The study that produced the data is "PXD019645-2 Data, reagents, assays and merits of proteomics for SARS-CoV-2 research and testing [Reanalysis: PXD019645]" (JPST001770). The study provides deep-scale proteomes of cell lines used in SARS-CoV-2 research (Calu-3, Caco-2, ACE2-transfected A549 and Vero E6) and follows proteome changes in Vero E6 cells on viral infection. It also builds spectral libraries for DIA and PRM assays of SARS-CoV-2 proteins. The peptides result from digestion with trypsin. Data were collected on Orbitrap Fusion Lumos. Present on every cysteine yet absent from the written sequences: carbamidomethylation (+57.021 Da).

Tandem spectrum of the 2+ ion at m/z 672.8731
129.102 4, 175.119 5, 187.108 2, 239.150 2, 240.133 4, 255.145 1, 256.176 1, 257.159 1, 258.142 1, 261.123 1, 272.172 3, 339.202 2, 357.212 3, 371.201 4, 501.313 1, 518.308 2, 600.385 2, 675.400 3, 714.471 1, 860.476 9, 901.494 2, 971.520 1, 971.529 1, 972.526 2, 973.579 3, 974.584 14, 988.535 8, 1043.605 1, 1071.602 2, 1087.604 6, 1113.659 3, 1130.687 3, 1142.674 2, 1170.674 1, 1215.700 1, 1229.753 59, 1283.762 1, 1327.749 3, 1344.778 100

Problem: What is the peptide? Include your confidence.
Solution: EKVQWGVFVPR, probability 99%

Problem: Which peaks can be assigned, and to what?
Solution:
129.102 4 ?, 175.119 5 y1, 187.108 2 ?, 239.150 2 ?, 240.133 4 b2-H2O, 255.145 1 y2-NH3, 256.176 1 ?, 257.159 1 ?, 258.142 1 b2, 261.123 1 ?, 272.172 3 y2, 339.202 2 b3-H2O, 357.212 3 b3, 371.201 4 ?, 501.313 1 ?, 518.308 2 y4, 600.385 2 ?, 675.400 3 ?, 714.471 1 ?, 860.476 9 y7, 901.494 2 ?, 971.520 1 ?, 971.529 1 ?, 972.526 2 ?, 973.579 3 ?, 974.584 14 ?, 988.535 8 y8, 1043.605 1 ?, 1071.602 2 ?, 1087.604 6 y9, 1113.659 3 ?, 1130.687 3 ?, 1142.674 2 ?, 1170.674 1 ?, 1215.700 1 y10, 1229.753 59 ?, 1283.762 1 ?, 1327.749 3 ?, 1344.778 100 ?

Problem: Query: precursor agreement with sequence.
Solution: Calc. m/z 672.8748, error -2.5 ppm.